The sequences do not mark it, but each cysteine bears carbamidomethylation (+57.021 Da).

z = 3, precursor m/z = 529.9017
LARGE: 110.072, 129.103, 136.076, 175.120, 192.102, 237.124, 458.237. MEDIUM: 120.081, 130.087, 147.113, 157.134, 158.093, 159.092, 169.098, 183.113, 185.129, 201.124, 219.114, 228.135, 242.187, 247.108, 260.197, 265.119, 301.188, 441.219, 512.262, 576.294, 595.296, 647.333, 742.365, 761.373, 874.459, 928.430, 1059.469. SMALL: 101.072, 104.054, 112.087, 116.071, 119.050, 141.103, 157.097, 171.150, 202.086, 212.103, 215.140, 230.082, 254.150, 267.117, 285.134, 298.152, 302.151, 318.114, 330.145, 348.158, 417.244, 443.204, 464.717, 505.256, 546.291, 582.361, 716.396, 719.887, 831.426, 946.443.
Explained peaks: 175.120: y1, 458.237: y4, 595.296: y5, 298.152: y5 2+, 742.365: y6, 928.430: y8, 464.717: y8 2+, 1059.469: y9, 265.119: b2, 158.093: y1-NH3, 247.108: b2-H2O, 348.158: b3-H2O, 237.124: a2, 141.103: internal-PA-CO, 169.098: internal-PA, 285.134: internal-FH, 318.114: internal-MGE, 104.054: imm(M), 110.072: imm(H), 112.087: imm(R-NH3), 120.081: imm(F), 136.076: imm(Y)
Sequence: YTTYMGEFHPADR
Chance of being right: 99%
Chemical formula: C71H98N18O22S
Precursor mass error: +0.6 ppm
Cleavages seen: 7 of 12
Protein match: Small ribosomal subunit protein mS35 (rsm24, Q1K5Z0)
Protein positions: 200-212
Protein's organism: Neurospora crassa
Precursor neutral mass: 1586.683 Da

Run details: Taxonomy: Neurospora crassa. The proteins underwent trypsin digestion. Tandem mass spectra were obtained on Q Exactive.